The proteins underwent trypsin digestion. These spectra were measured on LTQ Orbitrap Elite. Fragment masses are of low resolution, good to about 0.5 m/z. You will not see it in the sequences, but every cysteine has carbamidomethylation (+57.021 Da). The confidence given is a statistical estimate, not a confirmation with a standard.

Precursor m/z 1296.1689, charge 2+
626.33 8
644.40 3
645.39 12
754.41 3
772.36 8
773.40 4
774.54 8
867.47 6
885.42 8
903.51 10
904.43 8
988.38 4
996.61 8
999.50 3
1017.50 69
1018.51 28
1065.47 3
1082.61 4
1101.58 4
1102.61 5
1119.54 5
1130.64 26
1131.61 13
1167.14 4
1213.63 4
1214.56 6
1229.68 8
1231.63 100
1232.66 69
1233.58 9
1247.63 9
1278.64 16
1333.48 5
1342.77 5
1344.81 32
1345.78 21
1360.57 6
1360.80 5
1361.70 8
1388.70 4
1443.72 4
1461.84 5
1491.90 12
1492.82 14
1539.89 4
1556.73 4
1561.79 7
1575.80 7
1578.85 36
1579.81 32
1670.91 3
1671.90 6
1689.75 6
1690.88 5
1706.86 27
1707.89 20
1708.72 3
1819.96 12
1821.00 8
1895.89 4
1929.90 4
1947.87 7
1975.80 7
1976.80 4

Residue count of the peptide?
Number of residues: 24.

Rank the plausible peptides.
IQSLDSQLQSFITLNEEGALASAR - very high, 99%

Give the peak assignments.
1231.63 is y12+, 1017.50 is y10+, 1232.66 is y12+ M+1, 1578.85 is y15+, 1344.81 is y13+, 1579.81 is y15+ M+1, 1018.51 is y10+ M+1, 1706.86 is y16+, 1130.64 is y11+, 1345.78 is y13+ M+1, 1707.89 is y16+ M+1, 1492.82 is y14+ M+1, 1131.61 is y11+ M+1, 1819.96 is y17+, 645.39 is y7+, 1491.90 is y14+, 903.51 is y9+, 1247.63 is b11+, 885.42 is b8+ or y9-H2O+, 774.54 is y8+, 1821.00 is y17+ M+1, 772.36 is b7+, 996.61 is b9-NH3+, 626.33 is b6-H2O+, 1229.68 is b11-H2O+, 1561.79 is y15-NH3+, 867.47 is b8-H2O+, 1671.90 is b15-NH3+, 1214.56 is y12-NH3+, 1360.80 is b12+, 1342.77 is b12-H2O+, 1461.84 is b13+, 1082.61 is b10-H2O+, 1213.63 is y12-H2O+, 773.40 is b7+ M+1, 1443.72 is b13-H2O+, 644.40 is b6+, 754.41 is b7-H2O+, 1670.91 is b15-H2O+, 999.50 is y10-H2O+